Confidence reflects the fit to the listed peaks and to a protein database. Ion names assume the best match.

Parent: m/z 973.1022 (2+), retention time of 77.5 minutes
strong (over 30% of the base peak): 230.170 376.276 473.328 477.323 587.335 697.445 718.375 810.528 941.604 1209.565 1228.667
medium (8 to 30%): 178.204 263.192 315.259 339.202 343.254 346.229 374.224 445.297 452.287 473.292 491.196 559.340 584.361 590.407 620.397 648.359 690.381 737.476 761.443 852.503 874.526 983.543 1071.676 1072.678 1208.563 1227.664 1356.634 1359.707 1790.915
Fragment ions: y2 473.33 | tag ion 230.17 | b6-CH4SO 810.53 | y1 376.28 | b5-CH4SO 697.45 | b6 874.53 | y7 13C 1072.68 | b4-CH4SO 584.36 | b5 761.44 | y7 1071.68 | y3 620.40 | PIQ internal 339.20 | a1 315.26 | b1 343.25 | b4 648.36 | LPIQ internal 452.29
Rank 1: (tmt)-LM(ox)ASLLPIQLFPK(tmt), 99%
Molecular formula: C87[13C]8H159N17[15N]2O21S
Calculated monoisotopic mass: 1944.1888 Da
Error: +0.6 ppm
Matched intensity: 48%
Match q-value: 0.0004
Protein: Sulfotransferase 2A8 (Sult2a8, Q8BGL3)
Protein positions: 95-107
Measured neutral mass: 1944.190 Da
Stretches of unproven order: M2-S4, P7-L10

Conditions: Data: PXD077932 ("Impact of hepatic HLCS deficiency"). Sample species: Mus musculus. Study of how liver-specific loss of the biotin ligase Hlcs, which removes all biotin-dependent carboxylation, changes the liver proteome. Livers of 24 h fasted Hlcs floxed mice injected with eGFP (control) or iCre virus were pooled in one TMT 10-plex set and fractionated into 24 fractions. Peptides were produced with trypsin as the protease. The mass spectrometer used was Orbitrap Fusion Lumos, with HCD as the fragmentation method.